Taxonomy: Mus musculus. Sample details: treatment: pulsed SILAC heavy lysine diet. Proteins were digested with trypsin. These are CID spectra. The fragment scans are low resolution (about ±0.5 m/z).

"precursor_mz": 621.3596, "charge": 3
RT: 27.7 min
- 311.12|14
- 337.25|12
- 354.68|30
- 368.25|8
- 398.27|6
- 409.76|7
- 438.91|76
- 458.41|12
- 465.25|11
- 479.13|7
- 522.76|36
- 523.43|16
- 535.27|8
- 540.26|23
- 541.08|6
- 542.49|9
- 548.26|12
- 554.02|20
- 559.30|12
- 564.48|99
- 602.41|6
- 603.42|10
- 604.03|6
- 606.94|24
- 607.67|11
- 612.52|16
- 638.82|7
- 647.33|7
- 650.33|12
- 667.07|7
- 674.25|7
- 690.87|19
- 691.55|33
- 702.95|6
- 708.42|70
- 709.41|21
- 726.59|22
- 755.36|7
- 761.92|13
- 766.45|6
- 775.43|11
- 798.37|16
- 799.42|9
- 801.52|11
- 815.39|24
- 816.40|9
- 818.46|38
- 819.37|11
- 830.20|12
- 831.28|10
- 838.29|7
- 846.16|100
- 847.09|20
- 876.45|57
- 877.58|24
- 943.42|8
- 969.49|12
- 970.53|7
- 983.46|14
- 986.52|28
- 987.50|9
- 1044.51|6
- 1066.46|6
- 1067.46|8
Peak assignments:
* 540.26 = y5
* 708.42 = y7
* 354.68 = y7²⁺
* 876.45 = y9
* 438.91 = y9²⁺
* 1044.51 = y11
* 522.76 = y11²⁺
* 606.94 = y13²⁺
* 690.87 = y15²⁺
* 726.59 = y16²⁺
* 761.92 = y17²⁺
* 846.16 = y19²⁺
* 564.48 = y19³⁺
* 650.33 = b7
* 818.46 = b9
* 409.76 = b9²⁺
* 458.41 = b10²⁺
* 986.52 = b11
* 542.49 = b12²⁺
* 465.25 = b5-NH3
* 541.08 = y5 M+1
* 709.41 = y7 M+1
* 819.37 = b9 M+1
* 877.58 = y9 M+1
* 987.50 = b11 M+1
Candidate: (carb)-KPAAAPAPAPAPAPAPAKPK
Conf.: moderate, 80%
Alternatives: none of these, very low, 20%